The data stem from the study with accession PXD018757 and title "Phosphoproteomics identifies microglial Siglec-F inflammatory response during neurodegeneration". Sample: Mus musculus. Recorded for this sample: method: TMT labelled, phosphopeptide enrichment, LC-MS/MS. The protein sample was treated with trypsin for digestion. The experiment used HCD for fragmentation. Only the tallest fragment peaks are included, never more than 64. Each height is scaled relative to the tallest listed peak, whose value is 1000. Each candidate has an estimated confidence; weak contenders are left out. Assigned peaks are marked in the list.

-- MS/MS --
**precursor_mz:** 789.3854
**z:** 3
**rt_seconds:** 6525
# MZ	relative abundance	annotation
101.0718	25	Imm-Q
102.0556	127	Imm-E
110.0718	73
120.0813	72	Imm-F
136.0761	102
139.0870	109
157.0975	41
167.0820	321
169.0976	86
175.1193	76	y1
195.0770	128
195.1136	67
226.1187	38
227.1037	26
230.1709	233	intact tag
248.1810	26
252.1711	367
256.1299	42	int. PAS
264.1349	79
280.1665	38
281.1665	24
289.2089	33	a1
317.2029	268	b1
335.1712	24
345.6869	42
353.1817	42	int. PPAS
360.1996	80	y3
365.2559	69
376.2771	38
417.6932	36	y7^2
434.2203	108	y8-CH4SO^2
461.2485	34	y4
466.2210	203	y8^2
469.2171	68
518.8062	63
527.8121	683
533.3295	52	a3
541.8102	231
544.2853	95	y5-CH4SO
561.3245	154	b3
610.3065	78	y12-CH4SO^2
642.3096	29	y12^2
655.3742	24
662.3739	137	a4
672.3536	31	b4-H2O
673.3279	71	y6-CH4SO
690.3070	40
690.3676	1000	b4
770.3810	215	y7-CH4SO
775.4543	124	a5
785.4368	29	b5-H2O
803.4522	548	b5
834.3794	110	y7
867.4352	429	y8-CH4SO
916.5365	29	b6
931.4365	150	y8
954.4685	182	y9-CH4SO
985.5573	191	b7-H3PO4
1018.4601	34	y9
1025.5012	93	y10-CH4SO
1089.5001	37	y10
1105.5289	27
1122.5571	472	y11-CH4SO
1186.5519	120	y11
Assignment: [TMT6plex]-SPFEIIS[Phospho]PPASPPEM[Oxidation]TGQR
Confidence in the match: high, 99%
Modified residues: a TMT 6/10/11-plex tag on the N-terminus, phosphorylation on S7 and oxidation on M15
Chemical formula: C98[13C]4H162N24[15N]O35PS
Precursor mass error: +4.9 ppm
Bond coverage: 14 of 18
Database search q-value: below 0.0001
Taxon: Mus musculus
Precursor neutral mass: 2365.134 Da
Stretches of unproven order: P2-F3, P13-M15, G17-Q18